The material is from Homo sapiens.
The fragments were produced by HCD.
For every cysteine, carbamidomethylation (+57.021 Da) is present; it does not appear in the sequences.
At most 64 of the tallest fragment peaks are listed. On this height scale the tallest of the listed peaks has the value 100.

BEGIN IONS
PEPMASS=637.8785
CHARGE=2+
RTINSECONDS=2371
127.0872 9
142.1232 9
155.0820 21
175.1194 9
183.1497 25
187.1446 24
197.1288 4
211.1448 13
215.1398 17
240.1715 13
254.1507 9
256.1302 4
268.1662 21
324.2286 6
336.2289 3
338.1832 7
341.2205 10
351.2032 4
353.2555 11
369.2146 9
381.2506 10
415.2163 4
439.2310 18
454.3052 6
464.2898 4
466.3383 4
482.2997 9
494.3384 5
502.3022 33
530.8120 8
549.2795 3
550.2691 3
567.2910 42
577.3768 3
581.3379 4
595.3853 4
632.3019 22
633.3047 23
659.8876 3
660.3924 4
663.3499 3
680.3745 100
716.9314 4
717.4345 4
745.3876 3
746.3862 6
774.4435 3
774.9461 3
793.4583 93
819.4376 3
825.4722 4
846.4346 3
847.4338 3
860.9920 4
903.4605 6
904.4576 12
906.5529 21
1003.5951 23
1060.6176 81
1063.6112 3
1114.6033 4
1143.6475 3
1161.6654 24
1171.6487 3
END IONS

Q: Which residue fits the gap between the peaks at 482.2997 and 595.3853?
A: A difference of 113.0856 is observed; it matches leucine or isoleucine (L/I), residue mass 113.0841.

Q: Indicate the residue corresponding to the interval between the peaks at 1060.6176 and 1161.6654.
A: The difference is 101.0478, which corresponds to threonine (T), residue mass 101.0477.

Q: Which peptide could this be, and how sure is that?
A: ITGPIILQTYR
Confidence in the match: 0.99

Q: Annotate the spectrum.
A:
127.09 → int. GP-CO
155.08 → int. GP
175.12 → y(1)
183.15 → int. PI-CO
187.14 → a(2)
197.13 → b(2)-H2O
211.14 → int. PI
215.14 → b(2)
254.15 → b(3)-H2O
256.13 → int. TGP
268.17 → int. GPI
324.23 → int. PII
338.18 → y(2)
341.22 → a(4)
351.20 → b(4)-H2O
369.21 → b(4)
381.25 → int. GPII
439.23 → y(3)
454.31 → a(5)
464.29 → b(5)-H2O
482.30 → b(5)
502.30 → y(8)++
530.81 → y(9)++
549.28 → y(4)-H2O
550.27 → y(4)-NH3
567.29 → y(4)
577.38 → b(6)-H2O
581.34 → y(10)++
595.39 → b(6)
663.35 → y(5)-NH3
680.37 → y(5)
793.46 → y(6)
1003.60 → y(8)
1060.62 → y(9)
1143.65 → y(10)-H2O
1161.67 → y(10)

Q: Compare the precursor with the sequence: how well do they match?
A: +2.4 ppm, based on a calculated m/z of 637.8770.